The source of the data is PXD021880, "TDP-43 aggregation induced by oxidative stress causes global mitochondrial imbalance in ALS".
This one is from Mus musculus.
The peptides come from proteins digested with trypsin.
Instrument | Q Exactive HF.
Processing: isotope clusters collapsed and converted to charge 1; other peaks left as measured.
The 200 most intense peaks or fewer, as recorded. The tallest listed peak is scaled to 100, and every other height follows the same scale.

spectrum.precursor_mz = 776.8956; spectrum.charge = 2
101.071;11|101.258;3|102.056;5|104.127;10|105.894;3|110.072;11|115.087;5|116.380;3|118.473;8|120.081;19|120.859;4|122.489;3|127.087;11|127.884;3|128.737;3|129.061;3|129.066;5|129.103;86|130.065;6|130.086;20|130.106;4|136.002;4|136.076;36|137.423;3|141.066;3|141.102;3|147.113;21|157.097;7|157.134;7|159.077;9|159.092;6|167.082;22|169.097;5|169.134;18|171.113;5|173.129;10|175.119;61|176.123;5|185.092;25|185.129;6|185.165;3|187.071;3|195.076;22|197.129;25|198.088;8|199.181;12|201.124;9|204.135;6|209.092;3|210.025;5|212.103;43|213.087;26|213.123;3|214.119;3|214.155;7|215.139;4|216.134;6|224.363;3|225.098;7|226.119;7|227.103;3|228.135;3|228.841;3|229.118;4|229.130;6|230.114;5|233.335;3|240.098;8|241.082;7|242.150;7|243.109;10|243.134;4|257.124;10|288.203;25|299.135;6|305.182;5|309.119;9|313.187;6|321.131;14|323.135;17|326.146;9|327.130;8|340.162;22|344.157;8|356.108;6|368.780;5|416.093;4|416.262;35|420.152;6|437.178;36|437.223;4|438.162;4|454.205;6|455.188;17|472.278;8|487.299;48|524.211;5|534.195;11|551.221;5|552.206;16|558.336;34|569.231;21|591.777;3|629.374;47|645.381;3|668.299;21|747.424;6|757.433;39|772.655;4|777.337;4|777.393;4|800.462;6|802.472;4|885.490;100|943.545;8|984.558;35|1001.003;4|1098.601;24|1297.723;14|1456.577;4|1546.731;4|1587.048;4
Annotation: 101.071 -> Q immonium | 129.066 -> internal AG | 157.134 -> internal AL-CO | 175.119 -> y1 | 176.123 -> y1 isotope | 185.092 -> a2 | 185.129 -> internal AL | 195.076 -> b2-H2O | 212.103 -> internal PN | 213.087 -> b2 | 214.119 -> internal NV | 228.135 -> internal VQ | 229.130 -> internal QQ-CO | 242.150 -> internal GAL | 243.109 -> internal NQ | 257.124 -> internal QQ | 288.203 -> y2 | 299.135 -> a3 | 309.119 -> b3-H2O | 313.187 -> internal AGAL | 327.130 -> b3 | 340.162 -> internal PNQ | 416.262 -> y4 | 437.178 -> b4-H2O | 438.162 -> b4-NH3 | 454.205 -> internal PNQN | 455.188 -> b4 | 487.299 -> y5 | 551.221 -> b5-H2O | 552.206 -> b5-NH3 | 558.336 -> y6 | 569.231 -> b5 | 629.374 -> y7 | 668.299 -> b6 | 757.433 -> y8 | 885.490 -> y9 | 984.558 -> y10 | 1098.601 -> y11
Candidate: [+27.9949]-SPNQNVQQAAAGALR
Certainty: toss-up, 45%
Other candidates: S[+27.9949]PNQNVQQAAAGALR [toss-up, 40%]
Protein: Plakophilin-1 (Pkp1, P97350)
Species: Mus musculus